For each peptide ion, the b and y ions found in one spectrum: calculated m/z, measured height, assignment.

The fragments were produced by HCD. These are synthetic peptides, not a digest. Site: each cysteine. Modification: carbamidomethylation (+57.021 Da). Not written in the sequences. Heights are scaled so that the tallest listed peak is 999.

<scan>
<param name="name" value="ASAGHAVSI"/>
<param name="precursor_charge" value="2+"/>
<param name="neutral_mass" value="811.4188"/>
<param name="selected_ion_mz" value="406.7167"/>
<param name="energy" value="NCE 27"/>
<x>110.071 132.102 159.076 219.134 248.119 297.653 327.682 341.169 371.198 424.194 495.231 526.298 583.320 594.299 654.357 681.331 741.389</x>
<RelativeIntensity>50 728 425 999 32 19 16 33 31 365 610 52 122 639 390 507 301</RelativeIntensity>
<ann>"immonium H" "y1" "b2" "y2" "b6++" "b7++" "y7++" "b8++" "y8++" "b5" "b6" "y5" "y6" "b7" "y7" "b8" "y8"</ann>
</scan>

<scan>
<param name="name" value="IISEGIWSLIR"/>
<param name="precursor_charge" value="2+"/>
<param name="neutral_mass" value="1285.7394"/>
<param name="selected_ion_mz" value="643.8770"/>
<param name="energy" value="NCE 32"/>
<x>175.119 227.175 288.203 314.207 337.703 394.245 401.287 443.250 488.319 500.271 530.793 613.356 674.398 787.482 799.435 844.504 886.467 973.547 1060.579 1173.663</x>
<RelativeIntensity>67 237 28 46 3 1 26 6 97 32 2 5 271 55 2 260 4 110 999 69</RelativeIntensity>
<ann>"y1" "b2" "y2" "b3" "y5++" "y6++" "y3" "b4" "y4" "b5" "y9++" "b6" "y5" "y6" "b7" "y7" "b8" "y8" "y9" "y10"</ann>
</scan>

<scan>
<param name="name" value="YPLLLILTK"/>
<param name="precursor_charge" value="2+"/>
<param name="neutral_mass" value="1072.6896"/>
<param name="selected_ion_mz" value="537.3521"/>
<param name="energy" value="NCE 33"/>
<x>147.113 248.160 261.123 361.245 374.207 455.820 474.329 587.413 700.497 813.581 910.634</x>
<RelativeIntensity>126 139 153 110 58 999 109 276 475 429 248</RelativeIntensity>
<ann>"y1" "y2" "b2" "y3" "b3" "y8++" "y4" "y5" "y6" "y7" "y8"</ann>
</scan>

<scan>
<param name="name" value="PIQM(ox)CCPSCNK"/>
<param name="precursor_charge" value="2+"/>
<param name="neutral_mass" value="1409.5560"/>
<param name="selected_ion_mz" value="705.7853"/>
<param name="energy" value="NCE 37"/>
<x>147.113 211.144 261.156 339.203 421.186 486.238 508.218 605.271 646.269 765.302 806.299 925.332 1072.368 1200.426 1313.510</x>
<RelativeIntensity>104 330 242 332 272 102 153 999 77 241 79 252 82 39 24</RelativeIntensity>
<ann>"y1" "b2" "y2" "b3" "y3" "b4" "y4" "y5" "b5" "y6" "b6" "y7" "y8" "y9" "y10"</ann>
</scan>

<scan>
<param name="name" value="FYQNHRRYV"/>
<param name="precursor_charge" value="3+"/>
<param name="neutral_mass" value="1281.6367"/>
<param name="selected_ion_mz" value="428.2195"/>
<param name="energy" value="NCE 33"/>
<x>118.086 281.150 311.139 365.709 422.730 486.760 568.291</x>
<RelativeIntensity>27 9 7 29 79 614 999</RelativeIntensity>
<ann>"y1" "y2" "b2" "y5++" "y6++" "y7++" "y8++"</ann>
</scan>

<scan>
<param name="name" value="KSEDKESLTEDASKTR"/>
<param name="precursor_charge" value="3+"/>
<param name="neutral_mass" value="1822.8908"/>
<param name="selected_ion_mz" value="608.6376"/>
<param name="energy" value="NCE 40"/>
<x>175.119 216.134 246.150 276.167 281.669 339.182 345.177 402.690 403.704 404.262 454.228 460.204 491.294 562.331 588.299 631.791 677.358 682.854 717.341 740.368 804.373 804.889 806.400 848.405 907.448 917.457 1020.532 1107.564 1236.607</x>
<RelativeIntensity>344 152 83 179 117 86 115 43 48 197 98 279 537 999 135 48 889 77 46 64 83 32 715 157 838 56 144 304 144</RelativeIntensity>
<ann>"y1" "b2" "y4++" "y2" "y5++" "y6++" "b3" "b7++" "y7++" "y3" "y8++" "b4" "y4" "y5" "b5" "b11++" "y6" "y12++" "b6" "y13++" "b7" "y14++" "y7" "y15++" "y8" "b8" "y9" "y10" "y11"</ann>
</scan>

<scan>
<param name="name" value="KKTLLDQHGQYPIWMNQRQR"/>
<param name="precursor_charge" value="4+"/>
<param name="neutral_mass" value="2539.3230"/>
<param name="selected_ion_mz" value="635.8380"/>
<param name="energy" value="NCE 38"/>
<x>129.102 175.119 257.197 303.178 416.714 509.754 566.296 570.310 571.951 614.822 690.674 696.354 728.369 760.383 762.052 788.894 789.411 832.421 857.423 921.452 978.966 1035.508</x>
<RelativeIntensity>999 492 92 57 25 65 49 36 144 346 49 192 49 114 43 814 602 43 284 151 114 76</RelativeIntensity>
<ann>"b2++" "y1" "b2" "y2" "y6++" "y7++" "y8++" "b14+++" "y13+++" "y9++" "y16+++" "y10++" "y17+++" "y11++" "y18+++" "y12++" "b19+++" "y6" "y13++" "y14++" "y15++" "y16++"</ann>
</scan>

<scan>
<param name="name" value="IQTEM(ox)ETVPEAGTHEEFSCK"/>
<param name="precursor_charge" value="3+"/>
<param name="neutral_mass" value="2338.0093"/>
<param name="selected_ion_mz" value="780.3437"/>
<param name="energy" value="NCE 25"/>
<x>147.113 242.150 343.198 468.698 472.240 541.244 547.732 583.251 619.276 696.298 745.833 748.318 770.851 796.357 799.329 835.372 849.366 860.878 934.396 936.388 948.434 973.428 998.917 1049.441 1094.457 1165.494 1391.590</x>
<RelativeIntensity>19 357 67 16 17 13 16 67 9 549 102 29 42 126 32 13 14 136 204 15 57 10 183 999 43 14 269</RelativeIntensity>
<ann>"y1" "b2" "b3" "y7++" "b4" "y4" "y9++" "y10++" "b5" "y12++" "y13++" "b6" "b14++" "y14++" "y6" "b15++" "b7" "y15++" "y16++" "y7" "b8" "b17++" "y17++" "y18++" "y9" "y10" "y12"</ann>
</scan>

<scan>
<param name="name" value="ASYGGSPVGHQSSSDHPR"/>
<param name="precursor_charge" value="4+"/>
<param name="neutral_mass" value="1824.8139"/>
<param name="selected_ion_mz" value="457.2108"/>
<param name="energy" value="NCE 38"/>
<x>137.082 159.076 175.119 205.119 262.632 272.172 306.148 349.664 369.836 393.180 402.859 409.231 435.209 457.210 457.212 464.220 483.227 524.258 525.739 554.250 603.784 611.290 652.311 695.827 698.322 752.848 785.354 913.412 913.416 1050.471 1107.493 1206.561</x>
<RelativeIntensity>186 211 225 81 9 604 15 14 18 13 13 999 133 11 11 14 15 69 211 288 147 168 248 18 235 65 615 491 491 92 179 40</RelativeIntensity>
<ann>"y3+++" "b2" "y1" "y3++" "y4++" "y2" "y5++" "y6++" "y10+++" "y7++" "y11+++" "y3" "y12+++" "y8++" "b10++" "y13+++" "y14+++" "y4" "y9++" "y10++" "y11++" "y5" "y12++" "y13++" "y6" "y15++" "y7" "y8" "b10" "y9" "y10" "y11"</ann>
</scan>

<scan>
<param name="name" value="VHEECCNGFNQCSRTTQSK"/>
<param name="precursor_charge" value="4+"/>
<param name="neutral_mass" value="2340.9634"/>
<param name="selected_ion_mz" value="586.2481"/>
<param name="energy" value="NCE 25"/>
<x>147.113 237.135 328.129 366.177 403.860 452.882 484.235 493.676 495.220 548.264 563.247 564.299 605.286 655.250 678.820 707.331 764.352 815.281 844.367 986.345</x>
<RelativeIntensity>50 83 136 63 79 55 136 129 166 250 68 83 999 172 445 656 341 126 87 114</RelativeIntensity>
<ann>"y1" "b2" "b5++" "b3" "y10+++" "y11+++" "y8++" "b8++" "b4" "y9++" "y14+++" "y5" "y10++" "b5" "y11++" "y12++" "y13++" "b6" "y14++" "b8"</ann>
</scan>

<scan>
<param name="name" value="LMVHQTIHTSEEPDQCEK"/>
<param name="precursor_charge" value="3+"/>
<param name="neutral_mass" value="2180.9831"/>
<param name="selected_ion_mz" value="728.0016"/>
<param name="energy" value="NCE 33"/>
<x>147.113 245.132 436.186 480.758 481.259 531.282 564.245 609.318 639.319 680.278 703.840 710.365 776.324 787.344 823.449 851.373 905.367 919.902 969.437 1121.442 1222.489</x>
<RelativeIntensity>439 795 200 304 343 142 440 162 149 353 313 386 999 158 257 176 255 551 276 402 384</RelativeIntensity>
<ann>"y1" "b2" "y3" "b8++" "b4" "b9++" "y4" "b5" "b11++" "y11++" "b12++" "b6" "y6" "y13++" "b7" "y14++" "y7" "y15++" "y16++" "y9" "y10"</ann>
</scan>

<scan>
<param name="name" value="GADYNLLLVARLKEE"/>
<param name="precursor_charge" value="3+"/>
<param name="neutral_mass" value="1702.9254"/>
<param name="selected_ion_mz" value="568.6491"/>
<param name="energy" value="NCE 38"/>
<x>129.066 148.060 203.103 244.093 277.103 373.214 405.198 422.748 479.290 518.282 535.832 592.374 649.396 674.383 745.420 788.441 844.489 957.573 1070.657 1183.741 1297.784</x>
<RelativeIntensity>592 210 11 423 25 35 72 113 253 43 185 88 51 105 515 14 800 999 583 116 39</RelativeIntensity>
<ann>"b2" "y1" "y3++" "b3" "y2" "y6++" "y3" "y7++" "y8++" "y4" "y9++" "y10++" "y11++" "y5" "y6" "y13++" "y7" "y8" "y9" "y10" "y11"</ann>
</scan>